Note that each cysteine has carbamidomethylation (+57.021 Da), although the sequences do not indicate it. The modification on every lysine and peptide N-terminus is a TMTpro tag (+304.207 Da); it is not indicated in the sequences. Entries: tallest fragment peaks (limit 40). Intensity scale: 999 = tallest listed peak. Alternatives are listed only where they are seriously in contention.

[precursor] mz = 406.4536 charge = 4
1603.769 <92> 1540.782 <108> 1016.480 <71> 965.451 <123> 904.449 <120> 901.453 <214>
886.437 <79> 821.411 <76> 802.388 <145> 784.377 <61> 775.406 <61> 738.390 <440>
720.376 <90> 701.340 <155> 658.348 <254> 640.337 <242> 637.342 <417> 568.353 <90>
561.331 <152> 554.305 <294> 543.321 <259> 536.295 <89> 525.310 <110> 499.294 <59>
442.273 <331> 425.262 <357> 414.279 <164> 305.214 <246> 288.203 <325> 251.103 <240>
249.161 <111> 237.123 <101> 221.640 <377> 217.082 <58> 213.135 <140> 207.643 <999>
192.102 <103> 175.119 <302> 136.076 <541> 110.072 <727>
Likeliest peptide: HTN(deam)YTM(ox)EHIR (prob. 99%)
Modifications: deamidation on N3 and oxidation on M6 | Theoretical neutral mass: 1621.7843 Da | Precursor error: +0.6 ppm | Intensity explained: 74% | Cleavages seen: 9 of 9 | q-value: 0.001
Labelled peaks:
175.119 → y1
288.203 → y2
425.262 → y3
213.135 → y3++
554.305 → y4
701.340 → y5
802.388 → y6
965.451 → y7
442.273 → b1
221.640 → b1++
543.321 → b2
658.348 → b3
821.411 → b4
536.295 → y4-H2O
637.342 → y5-CH4SO
738.390 → y6-CH4SO
784.377 → y6-H2O
901.453 → y7-CH4SO
1016.480 → y8-CH4SO
525.310 → b2-H2O
640.337 → b3-H2O
904.449 → b5-H2O
414.279 → a1
217.082 → internal-TN(deam)
110.072 → imm(H)
136.076 → imm(Y)
305.214 → intact tag

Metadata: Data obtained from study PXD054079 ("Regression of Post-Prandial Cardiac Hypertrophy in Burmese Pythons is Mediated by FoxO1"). The material is from Python bivittatus. Sample details: material: heart ventricle tissue; mixed: pooled feeding timepoints (TMT multiplex). Proteins were cut into peptides with trypsin. Data acquired on Q Exactive HF-X. Fragment m/z values are singly charged equivalents where a charge could be assigned, and as recorded otherwise.